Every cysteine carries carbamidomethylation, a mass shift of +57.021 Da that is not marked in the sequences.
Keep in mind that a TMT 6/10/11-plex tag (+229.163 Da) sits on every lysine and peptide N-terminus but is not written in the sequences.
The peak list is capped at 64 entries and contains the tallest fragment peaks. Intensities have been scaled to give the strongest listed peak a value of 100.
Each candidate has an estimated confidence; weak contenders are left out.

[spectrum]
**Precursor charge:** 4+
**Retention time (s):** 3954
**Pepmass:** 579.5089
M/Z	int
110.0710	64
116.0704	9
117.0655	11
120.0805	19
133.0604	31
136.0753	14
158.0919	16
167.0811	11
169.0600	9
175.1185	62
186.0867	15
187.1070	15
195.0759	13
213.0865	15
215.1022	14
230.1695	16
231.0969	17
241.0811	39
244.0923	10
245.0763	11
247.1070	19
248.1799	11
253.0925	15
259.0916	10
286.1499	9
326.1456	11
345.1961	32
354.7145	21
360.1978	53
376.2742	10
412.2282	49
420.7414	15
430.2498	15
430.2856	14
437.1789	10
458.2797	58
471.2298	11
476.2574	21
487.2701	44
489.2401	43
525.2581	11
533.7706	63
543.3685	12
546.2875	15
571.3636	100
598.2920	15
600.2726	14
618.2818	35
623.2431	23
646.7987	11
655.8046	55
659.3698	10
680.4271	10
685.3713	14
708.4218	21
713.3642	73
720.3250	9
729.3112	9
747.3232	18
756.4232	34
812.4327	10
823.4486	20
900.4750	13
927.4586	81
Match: DLIHDQDEDEEEEEGQR
Chance of being right: 0.99
PTMs: only the fixed ones
Monoisotopic mass: 2314.0036 Da
Mass error: +1.2 ppm
Intensity explained: 63%
Bond coverage: 15 of 16
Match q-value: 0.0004
Source protein: NSFL1 cofactor p47 (NSFL1C, Q9UNZ2)
Taxon: Homo sapiens
Observed mass: 2314.006 Da
Identified fragments: 110.0710 [Imm-H], 158.0919 [y1-NH3], 175.1185 [y1], 186.0867 [int(GQ)], 230.1695 [intact tag], 231.0969 [int(EE-CO)], 241.0811 [int(EE-H2O)], 244.0923 [int(DQ)], 245.0763 [int(DE)], 253.0925 [int(HD)], 259.0916 [int(EE)], 286.1499 [y2-NH3], 345.1961 [b1], 354.7145 [b4++], 360.1978 [y3], 412.2282 [b5++], 430.2856 [a2], 458.2797 [b2], 471.2298 [y4-H2O], 476.2574 [b6++], 489.2401 [y4], 525.2581 [b7-NH3++], 533.7706 [b7++], 543.3685 [a3], 571.3636 [b3], 598.2920 [b8++], 600.2726 [y5-H2O], 618.2818 [y5], 646.7987 [b9-H2O++], 655.8046 [b9++], 680.4271 [a4], 708.4218 [b4], 720.3250 [b10++], 729.3112 [y6-H2O], 747.3232 [y6], 823.4486 [b5]

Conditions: Organism of origin: Homo sapiens. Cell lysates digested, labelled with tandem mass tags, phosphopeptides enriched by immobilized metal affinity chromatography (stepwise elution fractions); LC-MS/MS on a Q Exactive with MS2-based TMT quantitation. Conditions of this sample: strain: MIA PaCa-2; material: cells. The peptides result from digestion with trypsin. Spectra were acquired on Q Exactive.